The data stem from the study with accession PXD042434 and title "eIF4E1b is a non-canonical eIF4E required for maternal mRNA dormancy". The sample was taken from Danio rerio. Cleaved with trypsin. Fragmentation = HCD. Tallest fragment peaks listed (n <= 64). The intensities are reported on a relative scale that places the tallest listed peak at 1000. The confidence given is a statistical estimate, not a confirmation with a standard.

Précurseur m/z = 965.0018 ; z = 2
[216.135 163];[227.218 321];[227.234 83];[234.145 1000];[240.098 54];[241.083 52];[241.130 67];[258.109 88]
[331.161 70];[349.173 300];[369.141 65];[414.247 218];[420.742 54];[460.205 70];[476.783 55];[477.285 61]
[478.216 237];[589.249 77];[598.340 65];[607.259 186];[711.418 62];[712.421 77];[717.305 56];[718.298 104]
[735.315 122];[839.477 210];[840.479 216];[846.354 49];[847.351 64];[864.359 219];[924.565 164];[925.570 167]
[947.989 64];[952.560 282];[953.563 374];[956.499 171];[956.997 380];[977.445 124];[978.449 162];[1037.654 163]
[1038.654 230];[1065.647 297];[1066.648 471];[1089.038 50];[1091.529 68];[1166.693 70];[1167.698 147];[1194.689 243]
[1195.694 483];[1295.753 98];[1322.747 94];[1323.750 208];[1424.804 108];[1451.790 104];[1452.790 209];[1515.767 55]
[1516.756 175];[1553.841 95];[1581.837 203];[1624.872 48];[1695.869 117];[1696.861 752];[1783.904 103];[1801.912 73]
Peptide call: GVTRPSLQIIEQEEDSK
Certainty: 0.99
Share of listed intensity explained: 50%
Backbone bonds with an ion: 10 of 16
From protein: Eukaryotic translation initiation factor 4E-binding protein 3 (eif4ebp3, Q5U3D2)
Protein's organism: Danio rerio
Order not shown by the fragments: G1-R4, P5-L7, S16-K17
Peak identities:
216.135  y2-H2O
234.145  y2
240.098  internal EQ-H2O
258.109  internal EQ
331.161  y3-H2O
349.173  y3
414.247  b4
460.205  y4-H2O
476.783  b9^2+
477.285  b9^2+ iso1
478.216  y4
589.249  y5-H2O
607.259  y5
711.418  b7
717.305  y6-H2O
718.298  y6-NH3
735.315  y6
839.477  b8
840.479  b8 iso1
846.354  y7-H2O
864.359  y7
924.565  a9
925.570  a9 iso1
952.560  b9
977.445  y8
1037.654  a10
1065.647  b10
1166.693  a11
1194.689  b11
1322.747  b12
1451.790  b13
1515.767  y13
1695.869  b15